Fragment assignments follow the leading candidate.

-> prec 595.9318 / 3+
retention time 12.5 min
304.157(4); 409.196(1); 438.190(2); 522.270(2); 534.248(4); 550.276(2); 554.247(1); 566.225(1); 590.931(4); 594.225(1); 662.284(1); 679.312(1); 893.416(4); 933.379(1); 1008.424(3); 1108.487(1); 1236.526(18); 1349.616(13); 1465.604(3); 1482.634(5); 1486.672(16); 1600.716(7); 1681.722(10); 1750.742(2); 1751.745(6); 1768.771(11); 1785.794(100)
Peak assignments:
mz,ion
304.157,y2 +ER
1008.424,y8
554.247,y9²⁺ +V
1236.526,y10 +E
1349.616,y11 +I
1486.672,y12 +H
1600.716,y13 +N
550.276,b5
679.312,b6 +E
893.416,b8 +VD
1482.634,b13
438.190,y7-H2O²⁺
662.284,b6-NH3
1465.604,b13-NH3
1785.794,p
Candidate: NANHIEVDC[Carbamidomethyl]SARDER
Probability: 0.99
Calculated monoisotopic mass: 1784.7860 Da
Precursor error: -7.0 ppm
Intensity explained: 80%
Bonds covered: 8 of 14
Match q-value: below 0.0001
Measured neutral mass: 1784.774 Da
Order taken from the database: N1-A2, C9-D13, E14-R15

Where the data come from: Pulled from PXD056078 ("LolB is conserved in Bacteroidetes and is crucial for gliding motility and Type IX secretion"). Source species: Flavobacterium johnsoniae. Protein digestion was performed with trypsin. The mass spectrometer was timsTOF Pro.